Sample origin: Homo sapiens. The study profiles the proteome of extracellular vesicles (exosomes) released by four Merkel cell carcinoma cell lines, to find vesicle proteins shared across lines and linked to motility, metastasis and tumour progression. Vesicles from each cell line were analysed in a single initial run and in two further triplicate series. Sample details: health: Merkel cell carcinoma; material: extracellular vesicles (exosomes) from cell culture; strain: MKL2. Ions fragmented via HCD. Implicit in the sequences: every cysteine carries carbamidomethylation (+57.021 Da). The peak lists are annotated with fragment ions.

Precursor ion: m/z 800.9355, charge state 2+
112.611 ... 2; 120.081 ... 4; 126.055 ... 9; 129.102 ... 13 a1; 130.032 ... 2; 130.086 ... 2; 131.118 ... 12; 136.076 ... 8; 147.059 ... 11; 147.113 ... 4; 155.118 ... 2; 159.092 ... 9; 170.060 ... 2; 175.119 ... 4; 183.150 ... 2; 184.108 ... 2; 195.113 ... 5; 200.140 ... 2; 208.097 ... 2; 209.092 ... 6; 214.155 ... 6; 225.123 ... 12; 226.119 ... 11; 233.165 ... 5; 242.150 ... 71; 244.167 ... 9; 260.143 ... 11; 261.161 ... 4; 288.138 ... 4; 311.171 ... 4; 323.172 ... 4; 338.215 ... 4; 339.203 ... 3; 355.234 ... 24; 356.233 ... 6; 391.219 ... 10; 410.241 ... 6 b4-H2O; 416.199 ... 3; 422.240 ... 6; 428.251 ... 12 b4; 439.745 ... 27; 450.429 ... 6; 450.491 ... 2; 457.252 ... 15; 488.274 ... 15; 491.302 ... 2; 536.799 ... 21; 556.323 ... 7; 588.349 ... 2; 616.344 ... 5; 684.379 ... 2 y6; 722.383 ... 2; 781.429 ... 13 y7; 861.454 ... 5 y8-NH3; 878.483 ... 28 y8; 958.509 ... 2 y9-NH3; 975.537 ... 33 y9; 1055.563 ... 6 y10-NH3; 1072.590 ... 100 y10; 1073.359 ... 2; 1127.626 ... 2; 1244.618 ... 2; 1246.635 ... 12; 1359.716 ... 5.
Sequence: [Carbamyl]-LTGLTPPPPQQPALQ
ID confidence: fairly confident
Mods: carbamylation on the N-terminus
Formula: C72H117N19O22
Error: -3.5 ppm
Observed mass: 1599.856 Da
Order taken from the database: L1-L4, Q10-Q15